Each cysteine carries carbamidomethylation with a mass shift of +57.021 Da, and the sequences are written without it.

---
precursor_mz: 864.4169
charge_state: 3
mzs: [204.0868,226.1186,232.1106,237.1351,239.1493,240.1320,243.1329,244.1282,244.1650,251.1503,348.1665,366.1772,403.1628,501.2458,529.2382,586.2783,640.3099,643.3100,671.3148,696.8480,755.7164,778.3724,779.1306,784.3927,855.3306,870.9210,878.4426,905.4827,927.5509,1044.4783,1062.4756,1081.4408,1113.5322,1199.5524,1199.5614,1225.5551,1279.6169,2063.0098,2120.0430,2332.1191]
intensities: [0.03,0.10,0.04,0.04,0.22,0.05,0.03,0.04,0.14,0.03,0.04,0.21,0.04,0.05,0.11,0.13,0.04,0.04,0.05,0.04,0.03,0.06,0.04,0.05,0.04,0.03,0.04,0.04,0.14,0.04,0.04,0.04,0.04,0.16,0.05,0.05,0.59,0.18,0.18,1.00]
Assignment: LDHYPSVSYHLPSSSDTLFNSPK
P(correct): 90%
PTMs: none
Molecular formula: C117H171N29O38
Calculated monoisotopic mass: 2590.2340 Da
Precursor error: -2.0 ppm
Explained intensity: 40%
Backbone bonds with an ion: 6 of 22
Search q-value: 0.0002
Protein match: Contactin-associated protein-like 2 (CNTNAP2, Q9UHC6)
Protein's organism: Homo sapiens
Measured neutral mass: 2590.229 Da
Order taken from the database: L1-H3, P5-Y9, P12-S21, P22-K23
Peak annotations: y2 = 244.1650 | b3-H2O = 348.1665 | b3 = 366.1772 | a4 = 501.2458 | b4 = 529.2382 | y12++ = 640.3099 | int(PSVSYH) = 671.3148 | y13++ = 696.8480 | b9-H2O = 1044.4783 | b9 = 1062.4756 | y20++ = 1113.5322 | b10 = 1199.5524 | y12 = 1279.6169 | y19 = 2063.0098

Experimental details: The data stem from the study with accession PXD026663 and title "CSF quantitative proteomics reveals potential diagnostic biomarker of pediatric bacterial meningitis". The analysed material came from Homo sapiens. CSF 50 ul, RapigestSF denaturation, DTT reduction, IAM alkylation, overnight trypsin digestion, desalting; nanoLC (EASY-nLC 1000) Q Exactive Plus, 120 min gradient, DDA HCD. Conditions of this sample: material: cerebrospinal fluid. The protein sample was treated with trypsin for digestion. Multiply charged fragments may be listed at their singly charged m/z, since the data were charge-deconvoluted.